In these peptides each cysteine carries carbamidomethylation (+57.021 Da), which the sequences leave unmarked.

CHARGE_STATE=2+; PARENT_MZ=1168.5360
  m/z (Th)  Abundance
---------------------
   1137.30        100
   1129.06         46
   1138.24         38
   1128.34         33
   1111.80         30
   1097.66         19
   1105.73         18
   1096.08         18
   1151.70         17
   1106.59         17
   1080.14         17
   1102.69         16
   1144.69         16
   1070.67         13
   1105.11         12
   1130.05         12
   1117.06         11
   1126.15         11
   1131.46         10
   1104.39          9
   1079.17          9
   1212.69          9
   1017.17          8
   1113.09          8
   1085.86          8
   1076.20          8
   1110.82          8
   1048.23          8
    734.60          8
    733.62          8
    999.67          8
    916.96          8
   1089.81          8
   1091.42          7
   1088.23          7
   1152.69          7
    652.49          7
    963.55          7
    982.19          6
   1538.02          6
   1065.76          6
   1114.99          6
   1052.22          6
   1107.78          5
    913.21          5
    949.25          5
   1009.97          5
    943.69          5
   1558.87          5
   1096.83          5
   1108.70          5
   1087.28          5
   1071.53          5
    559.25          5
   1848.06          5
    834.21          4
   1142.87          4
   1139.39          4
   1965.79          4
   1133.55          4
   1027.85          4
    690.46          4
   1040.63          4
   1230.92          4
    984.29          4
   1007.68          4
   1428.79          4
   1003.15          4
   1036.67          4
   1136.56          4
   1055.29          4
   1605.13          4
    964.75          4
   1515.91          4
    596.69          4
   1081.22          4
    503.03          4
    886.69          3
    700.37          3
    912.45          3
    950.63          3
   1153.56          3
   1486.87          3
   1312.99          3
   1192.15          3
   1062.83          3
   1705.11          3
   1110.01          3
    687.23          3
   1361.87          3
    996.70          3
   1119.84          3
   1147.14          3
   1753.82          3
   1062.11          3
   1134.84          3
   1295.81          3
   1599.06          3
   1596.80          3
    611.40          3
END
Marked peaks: none
First choice: none found

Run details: Taxonomy: Homo sapiens. Sample details: material: purified piggyBac transposase (excised gel band); extract: in-gel AspN digest. Data were collected on LTQ Orbitrap Velos. Fragments were measured at unit resolution, so match them within 0.5 m/z.